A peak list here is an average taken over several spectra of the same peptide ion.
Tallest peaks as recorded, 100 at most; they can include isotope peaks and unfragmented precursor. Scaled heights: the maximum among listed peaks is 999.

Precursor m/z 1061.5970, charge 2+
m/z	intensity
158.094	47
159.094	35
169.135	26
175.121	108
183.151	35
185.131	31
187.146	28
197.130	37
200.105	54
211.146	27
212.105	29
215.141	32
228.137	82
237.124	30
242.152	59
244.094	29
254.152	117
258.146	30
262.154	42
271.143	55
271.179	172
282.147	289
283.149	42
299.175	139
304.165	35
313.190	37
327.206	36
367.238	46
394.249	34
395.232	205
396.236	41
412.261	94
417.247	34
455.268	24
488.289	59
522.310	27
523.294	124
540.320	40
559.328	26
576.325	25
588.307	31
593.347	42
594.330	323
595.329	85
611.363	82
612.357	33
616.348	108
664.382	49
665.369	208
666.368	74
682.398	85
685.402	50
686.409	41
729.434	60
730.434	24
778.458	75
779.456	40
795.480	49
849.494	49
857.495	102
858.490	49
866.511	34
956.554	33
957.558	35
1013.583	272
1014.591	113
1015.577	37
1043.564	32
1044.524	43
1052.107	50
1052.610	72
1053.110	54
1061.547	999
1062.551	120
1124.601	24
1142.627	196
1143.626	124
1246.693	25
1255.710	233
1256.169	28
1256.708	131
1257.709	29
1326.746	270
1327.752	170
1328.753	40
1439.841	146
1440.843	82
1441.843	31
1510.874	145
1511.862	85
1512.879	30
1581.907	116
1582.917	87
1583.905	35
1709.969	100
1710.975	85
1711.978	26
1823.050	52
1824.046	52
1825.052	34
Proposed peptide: [+58.0055]-QLIQAALALEGVQLGAALER (confidence 0.99)
PTMs: carboxymethylation on the N-terminus
Formula: C93H160N26O30
Matched intensity: 67%
Protein: 4-hydroxy-tetrahydrodipicolinate reductase (dapB, P04036)
Organism: Escherichia coli
Residues the ladder does not order: Q1-L2
Peak labels: 158.094 is y1-NH3; 175.121 is y1; 185.131 is int(AL); 200.105 is int(QA); 228.137 is int(VQ); 242.152 is int(IQ); 271.143 is int(QAA); 282.147 is b2-H2O; 283.149 is b2-H2O 13C; 299.175 is int(QLG); 304.165 is y2; 313.190 is int(IQA); 327.206 is int(AALA); 395.232 is b3-H2O; 396.236 is b3-H2O 13C; 417.247 is y3; 488.289 is y4; 523.294 is b4-H2O; 559.328 is y5; 594.330 is b5-H2O; 595.329 is b5-H2O 13C; 616.348 is y6; 665.369 is b6-H2O; 666.368 is b6-H2O 13C; 729.434 is y7; 730.434 is y7 13C; 778.458 is b7-H2O; 779.456 is b7-H2O 13C; 849.494 is b8-H2O; 857.495 is y8; 858.490 is y8 13C; 956.554 is y9; 957.558 is y9 13C; 1013.583 is y10; 1014.591 is y10 13C; 1015.577 is y10 13C2; 1052.610 is parent-H2O++; 1053.110 is parent-H2O++ 13C; 1124.601 is y11-H2O; 1142.627 is y11; 1143.626 is y11 13C; 1255.710 is y12; 1256.708 is y12 13C; 1257.709 is y12 13C2; 1326.746 is y13; 1327.752 is y13 13C; 1328.753 is y13 13C2; 1439.841 is y14; 1440.843 is y14 13C; 1441.843 is y14 13C2; 1510.874 is y15; 1511.862 is y15 13C; 1512.879 is y15 13C2; 1581.907 is y16; 1582.917 is y16 13C; 1583.905 is y16 13C2; 1709.969 is y17; 1710.975 is y17 13C; 1711.978 is y17 13C2; 1823.050 is y18; 1824.046 is y18 13C; 1825.052 is y18 13C2

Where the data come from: Origin (species): Escherichia coli. Frag. method: HCD.